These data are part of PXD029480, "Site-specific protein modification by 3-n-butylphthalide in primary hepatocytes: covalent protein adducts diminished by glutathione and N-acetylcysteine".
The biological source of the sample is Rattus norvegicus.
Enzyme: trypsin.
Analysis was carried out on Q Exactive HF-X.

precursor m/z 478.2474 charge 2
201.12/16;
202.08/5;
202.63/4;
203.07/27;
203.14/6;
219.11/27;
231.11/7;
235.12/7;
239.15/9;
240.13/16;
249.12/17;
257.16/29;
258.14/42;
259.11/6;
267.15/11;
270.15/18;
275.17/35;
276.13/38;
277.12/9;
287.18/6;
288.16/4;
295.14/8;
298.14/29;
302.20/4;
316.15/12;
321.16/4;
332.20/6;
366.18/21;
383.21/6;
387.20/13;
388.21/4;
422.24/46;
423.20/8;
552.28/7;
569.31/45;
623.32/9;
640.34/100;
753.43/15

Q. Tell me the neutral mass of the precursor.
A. With 1.00728 as the proton mass, (m/z − 1.00728) × 2 = 954.480 Da.

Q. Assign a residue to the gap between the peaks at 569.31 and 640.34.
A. The residue matching the gap of 71.03 is alanine (A), residue mass 71.04.

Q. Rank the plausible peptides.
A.
1. DSIAFFQK | 0.99

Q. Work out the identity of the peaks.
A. 275.17 y2; 422.24 y3; 569.31 y4; 640.34 y5; 753.43 y6; 203.07 b2; 316.15 b3; 257.16 y2-H2O; 258.14 y2-NH3; 552.28 y4-NH3; 623.32 y5-NH3; 298.14 b3-H2O; 288.16 a3; 332.20 internal IAF; 366.18 internal AFF; 423.20 internal FFQ

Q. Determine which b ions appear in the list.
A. b2 and b3.

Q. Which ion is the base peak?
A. The annotation at m/z 640.34 is y5, which stands for the last 5 residues (AFFQK), charge 1+.